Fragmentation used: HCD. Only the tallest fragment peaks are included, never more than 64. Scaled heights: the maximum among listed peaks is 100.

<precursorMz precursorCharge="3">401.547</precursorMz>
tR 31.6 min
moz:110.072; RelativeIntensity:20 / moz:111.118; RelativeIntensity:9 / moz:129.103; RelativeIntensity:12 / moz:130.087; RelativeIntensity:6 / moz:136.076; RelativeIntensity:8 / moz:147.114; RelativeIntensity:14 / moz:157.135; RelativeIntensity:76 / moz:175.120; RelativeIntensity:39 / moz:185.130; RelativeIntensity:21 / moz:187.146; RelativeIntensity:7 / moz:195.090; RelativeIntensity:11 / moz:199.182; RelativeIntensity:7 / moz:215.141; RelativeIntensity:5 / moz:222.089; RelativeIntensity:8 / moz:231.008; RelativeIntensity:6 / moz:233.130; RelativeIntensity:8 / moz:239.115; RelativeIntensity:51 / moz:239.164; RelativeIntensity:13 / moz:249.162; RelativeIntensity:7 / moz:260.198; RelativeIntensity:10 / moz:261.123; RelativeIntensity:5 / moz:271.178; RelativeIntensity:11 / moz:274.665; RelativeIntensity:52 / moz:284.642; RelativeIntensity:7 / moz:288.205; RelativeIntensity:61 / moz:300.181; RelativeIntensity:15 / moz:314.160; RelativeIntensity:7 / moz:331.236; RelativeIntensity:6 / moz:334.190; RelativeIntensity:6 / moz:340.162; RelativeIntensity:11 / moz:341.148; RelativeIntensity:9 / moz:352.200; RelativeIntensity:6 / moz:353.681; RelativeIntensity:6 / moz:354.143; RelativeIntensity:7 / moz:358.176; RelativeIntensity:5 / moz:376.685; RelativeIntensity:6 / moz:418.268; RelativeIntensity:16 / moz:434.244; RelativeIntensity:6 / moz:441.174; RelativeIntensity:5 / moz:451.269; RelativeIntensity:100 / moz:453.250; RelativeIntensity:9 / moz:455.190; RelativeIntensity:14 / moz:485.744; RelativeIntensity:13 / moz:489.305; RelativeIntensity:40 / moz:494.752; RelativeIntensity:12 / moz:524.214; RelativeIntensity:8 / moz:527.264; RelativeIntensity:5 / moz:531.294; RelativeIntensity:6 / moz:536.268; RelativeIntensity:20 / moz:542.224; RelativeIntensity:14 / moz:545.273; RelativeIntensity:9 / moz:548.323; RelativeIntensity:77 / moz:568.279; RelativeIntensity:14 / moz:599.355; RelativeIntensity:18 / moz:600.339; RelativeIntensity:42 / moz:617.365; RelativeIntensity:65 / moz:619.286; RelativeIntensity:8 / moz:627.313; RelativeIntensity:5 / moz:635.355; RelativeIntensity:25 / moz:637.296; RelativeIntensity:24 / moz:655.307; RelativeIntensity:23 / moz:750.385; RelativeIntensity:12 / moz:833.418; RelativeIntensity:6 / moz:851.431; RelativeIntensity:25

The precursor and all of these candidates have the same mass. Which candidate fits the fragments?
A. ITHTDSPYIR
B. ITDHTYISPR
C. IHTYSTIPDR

Choice A (ITHTDSPYIR).

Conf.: confident
Fragment ions: y3 451.27, y4 548.32, y2 288.21, y4^2 274.67, int(TH) 239.12, y1 175.12, y7 851.43, y5 635.36, b6-H2O 637.30, b6 655.31, y9-H2O^2 536.27, imm. H 110.07, int(THTD) 455.19, b5 568.28, y8-H2O^2 485.74, y6 750.39, y8^2 494.75, int(THT) 340.16, y2-NH3 271.18, y9^2 545.27, b4 453.25, int(PY-CO) 233.13, imm. Y 136.08, b5^2 284.64, a2 187.15, int(HTD) 354.14, y3-NH3 434.24, b3 352.20, b3-H2O 334.19, y7-H2O 833.42, y4-NH3 531.29, b7^2 376.69, int(HTDS) 441.17, a6 627.31, b2 215.14, int(PY) 261.12